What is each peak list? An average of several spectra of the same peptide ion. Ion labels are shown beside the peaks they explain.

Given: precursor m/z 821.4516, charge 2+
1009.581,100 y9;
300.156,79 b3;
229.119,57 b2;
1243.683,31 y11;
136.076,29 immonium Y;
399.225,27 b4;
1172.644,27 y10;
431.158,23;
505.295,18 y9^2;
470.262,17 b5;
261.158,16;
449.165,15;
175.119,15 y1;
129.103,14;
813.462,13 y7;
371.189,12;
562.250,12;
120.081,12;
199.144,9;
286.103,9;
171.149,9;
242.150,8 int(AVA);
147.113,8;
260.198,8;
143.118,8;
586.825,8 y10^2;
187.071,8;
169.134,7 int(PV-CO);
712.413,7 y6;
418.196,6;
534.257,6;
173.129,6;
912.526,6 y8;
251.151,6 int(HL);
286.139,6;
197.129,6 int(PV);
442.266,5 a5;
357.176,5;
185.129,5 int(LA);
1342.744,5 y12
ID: DLAVAYPVTSHLTVR (0.99)
PTMs: none; Theoretical neutral mass: 1640.8886 Da; Bond coverage: 9 of 14; Protein match: Vitamin B12 transporter BtuB (btuB, P06129); Taxon: Escherichia coli; Order taken from the database: D1-L2, S10-V14

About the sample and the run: Source organism: Escherichia coli. Fragmentation was carried out by HCD.